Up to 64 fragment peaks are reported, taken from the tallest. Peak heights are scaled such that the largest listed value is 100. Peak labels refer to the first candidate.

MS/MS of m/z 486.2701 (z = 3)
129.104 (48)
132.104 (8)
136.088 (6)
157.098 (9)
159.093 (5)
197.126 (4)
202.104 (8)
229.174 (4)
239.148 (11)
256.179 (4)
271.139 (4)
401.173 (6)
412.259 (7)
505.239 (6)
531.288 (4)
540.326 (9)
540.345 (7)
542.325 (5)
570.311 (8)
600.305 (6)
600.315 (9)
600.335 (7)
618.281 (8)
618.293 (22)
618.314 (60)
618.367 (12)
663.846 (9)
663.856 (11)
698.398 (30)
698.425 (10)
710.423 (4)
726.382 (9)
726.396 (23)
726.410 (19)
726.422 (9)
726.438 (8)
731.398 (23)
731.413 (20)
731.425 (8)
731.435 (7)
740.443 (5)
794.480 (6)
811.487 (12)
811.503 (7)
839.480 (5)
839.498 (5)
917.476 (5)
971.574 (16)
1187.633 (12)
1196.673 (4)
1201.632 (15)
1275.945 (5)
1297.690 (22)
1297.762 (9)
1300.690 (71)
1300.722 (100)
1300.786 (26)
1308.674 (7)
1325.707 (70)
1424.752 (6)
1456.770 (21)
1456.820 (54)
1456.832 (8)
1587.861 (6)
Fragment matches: y1 +I 132.104 | y5 531.288 | y6 +S 618.314 | y7 +L 731.398 | y8 +W 917.476 | y10 +RQ 1201.632 | y11 +V 1300.722 | b2 +GV 157.098 | b4 +VR 412.259 | b5 +Q 540.326 | b6 +W 726.410 | b7 +L 839.480 | b11 1196.673 | b12 +E 1325.707 | y6-H2O 600.315 | b12-NH3 1308.674 | a2 129.104 | int VR 256.179 | int VRQW 570.311 | W immonium 159.093
ID: GVVRQWLSRGGEI (prob. 99%)
Modified residues: none
Theoretical neutral mass: 1455.7946 Da
Mass error: -4.2 ppm
Share of listed intensity explained: 43%
Bond coverage: 9 of 12
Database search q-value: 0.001
Source protein: Transforming growth factor beta-1 proprotein (TGFB1, P01137)
Location: 202-214
Neutral mass: 1455.788 Da

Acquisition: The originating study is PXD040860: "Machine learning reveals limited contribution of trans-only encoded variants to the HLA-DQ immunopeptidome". Biological source: Homo sapiens. Sample details: run type: fraction series; strain: IHW09072; material: HLA-homozygous B lymphoblastoid cells; medium: RPMI with 15% fetal bovine serum and sodium pyruvate; extract: HLA-DQ-bound peptides (SPVL3 antibody affinity eluate); fraction: RP-HPLC fraction 23. Enzyme: none (no digestion step). The mass spectrometer used for acquisition was TripleTOF 5600.